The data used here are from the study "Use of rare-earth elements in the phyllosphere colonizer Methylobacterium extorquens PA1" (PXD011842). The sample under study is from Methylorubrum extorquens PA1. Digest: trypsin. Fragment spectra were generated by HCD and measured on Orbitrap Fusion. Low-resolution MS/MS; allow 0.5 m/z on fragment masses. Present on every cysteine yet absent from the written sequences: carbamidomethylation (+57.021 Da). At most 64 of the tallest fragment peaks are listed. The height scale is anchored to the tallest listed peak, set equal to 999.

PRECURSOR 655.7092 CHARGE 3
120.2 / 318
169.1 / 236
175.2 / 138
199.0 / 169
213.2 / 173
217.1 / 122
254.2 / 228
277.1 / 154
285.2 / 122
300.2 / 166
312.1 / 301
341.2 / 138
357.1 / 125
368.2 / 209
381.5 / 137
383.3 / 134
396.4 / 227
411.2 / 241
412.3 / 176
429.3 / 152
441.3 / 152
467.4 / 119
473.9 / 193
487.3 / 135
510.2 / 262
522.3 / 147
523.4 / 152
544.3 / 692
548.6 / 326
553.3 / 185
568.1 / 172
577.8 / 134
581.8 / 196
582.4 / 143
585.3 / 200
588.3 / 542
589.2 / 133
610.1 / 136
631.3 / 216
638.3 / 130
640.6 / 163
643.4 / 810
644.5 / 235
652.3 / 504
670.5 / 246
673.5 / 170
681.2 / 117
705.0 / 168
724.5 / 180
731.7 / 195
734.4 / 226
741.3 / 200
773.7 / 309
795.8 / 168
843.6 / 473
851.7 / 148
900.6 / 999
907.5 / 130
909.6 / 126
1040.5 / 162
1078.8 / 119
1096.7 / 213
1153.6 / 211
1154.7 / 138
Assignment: ETVVVAAAAGPVGSLVGQIAR 99%
Calculated mass: 1964.1055 Da | Precursor mass error: +0.2 ppm | Intensity explained: 41% | Backbone bonds with an ion: 11 of 20 | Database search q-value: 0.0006 | Stretches of unproven order: E1-V4, V5-A7, P11-V12, S14-L15, Q18-A20
Ion assignments:
y1	175.2
b2-H2O	213.2
b3-H2O	312.1
y3-H2O	341.2
b4-H2O	411.2
b4	429.3
y4	487.3
y5	544.3
y11^2	548.6
y12^2	577.8
y6	643.4
y6 iso1	644.5
b7	670.5
b8	741.3
y8	843.6
y9	900.6
y11	1096.7
y12	1153.6
y12 iso1	1154.7